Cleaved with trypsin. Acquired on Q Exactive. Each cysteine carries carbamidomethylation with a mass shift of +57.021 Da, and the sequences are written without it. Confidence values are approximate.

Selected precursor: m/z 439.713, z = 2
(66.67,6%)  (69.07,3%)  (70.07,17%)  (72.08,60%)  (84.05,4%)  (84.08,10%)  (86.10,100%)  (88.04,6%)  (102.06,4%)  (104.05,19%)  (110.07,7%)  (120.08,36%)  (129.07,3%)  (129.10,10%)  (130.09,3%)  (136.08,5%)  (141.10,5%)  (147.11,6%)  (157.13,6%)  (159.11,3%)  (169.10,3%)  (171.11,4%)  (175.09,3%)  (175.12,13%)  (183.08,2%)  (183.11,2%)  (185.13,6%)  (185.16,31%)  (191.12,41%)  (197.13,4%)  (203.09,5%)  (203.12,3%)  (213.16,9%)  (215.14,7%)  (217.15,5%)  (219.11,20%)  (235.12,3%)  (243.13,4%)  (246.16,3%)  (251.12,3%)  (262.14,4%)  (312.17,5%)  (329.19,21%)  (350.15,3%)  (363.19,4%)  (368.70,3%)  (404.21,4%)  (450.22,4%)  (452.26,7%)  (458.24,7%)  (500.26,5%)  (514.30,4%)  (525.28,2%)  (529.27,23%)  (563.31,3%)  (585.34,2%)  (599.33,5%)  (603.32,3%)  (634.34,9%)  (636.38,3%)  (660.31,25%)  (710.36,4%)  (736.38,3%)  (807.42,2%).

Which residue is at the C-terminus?
R (arginine).

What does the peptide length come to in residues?
8 residues.

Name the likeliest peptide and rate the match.
1. AFMAEPGR - firm, 99%

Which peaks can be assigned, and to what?
70.07 immonium P
84.05 immonium E-H2O
102.06 immonium E
104.05 immonium M
120.08 immonium F
175.12 y1
191.12 a2
219.11 b2
312.17 y3-NH3
329.19 y3
350.15 b3
458.24 y4
529.27 y5
660.31 y6

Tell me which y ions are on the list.
y1, y3, y4, y5 and y6.